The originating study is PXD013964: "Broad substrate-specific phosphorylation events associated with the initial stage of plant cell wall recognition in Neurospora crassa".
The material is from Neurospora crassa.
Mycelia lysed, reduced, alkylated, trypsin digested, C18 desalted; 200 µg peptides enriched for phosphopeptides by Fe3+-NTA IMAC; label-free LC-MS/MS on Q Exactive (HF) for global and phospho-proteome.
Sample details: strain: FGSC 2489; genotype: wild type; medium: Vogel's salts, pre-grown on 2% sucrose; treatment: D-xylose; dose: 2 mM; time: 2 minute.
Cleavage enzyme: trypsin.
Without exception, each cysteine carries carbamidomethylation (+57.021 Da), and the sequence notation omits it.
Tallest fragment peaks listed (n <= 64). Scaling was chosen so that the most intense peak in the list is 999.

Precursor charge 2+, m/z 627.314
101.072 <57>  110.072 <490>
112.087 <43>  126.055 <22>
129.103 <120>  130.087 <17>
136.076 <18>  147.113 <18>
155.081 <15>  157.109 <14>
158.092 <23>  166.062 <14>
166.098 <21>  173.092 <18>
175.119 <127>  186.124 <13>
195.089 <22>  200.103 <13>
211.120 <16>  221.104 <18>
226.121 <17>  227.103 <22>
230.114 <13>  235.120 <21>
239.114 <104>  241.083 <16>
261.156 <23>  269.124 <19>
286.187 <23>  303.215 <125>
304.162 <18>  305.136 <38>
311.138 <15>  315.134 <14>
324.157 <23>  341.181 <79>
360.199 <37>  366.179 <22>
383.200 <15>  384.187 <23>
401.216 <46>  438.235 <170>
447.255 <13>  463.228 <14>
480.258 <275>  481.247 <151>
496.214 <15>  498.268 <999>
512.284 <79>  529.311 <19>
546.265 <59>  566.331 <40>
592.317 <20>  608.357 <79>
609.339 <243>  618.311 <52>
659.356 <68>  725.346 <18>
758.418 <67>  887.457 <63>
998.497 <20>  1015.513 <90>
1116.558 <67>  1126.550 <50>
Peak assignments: {"175.119": "y1", "360.199": "y3", "546.265": "y5", "659.356": "y6", "758.418": "y7", "887.457": "y8", "1015.513": "y9", "1116.558": "y10", "239.114": "b2", "496.214": "b4", "383.200": "b7^2", "157.109": "y1-H2O", "158.092": "y1-NH3", "998.497": "y9-NH3", "221.104": "b2-H2O", "211.120": "a2", "618.311": "prec-H2O^2", "101.072": "Imm-Q", "110.072": "Imm-H", "112.087": "Imm-R-NH3"}
Call: HTQEVLGEQGR
Posterior probability: 99%
Mods: none
Formula: C51H84N18O19
Matched intensity: 32%
Bond coverage: 9 of 10
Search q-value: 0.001
Source protein: 40S ribosomal protein S3 (crp-10, Q7RV52)
Protein positions: 57-67
Organism: Neurospora crassa
Measured neutral mass: 1252.613 Da
Specificity: one end was not made by the enzyme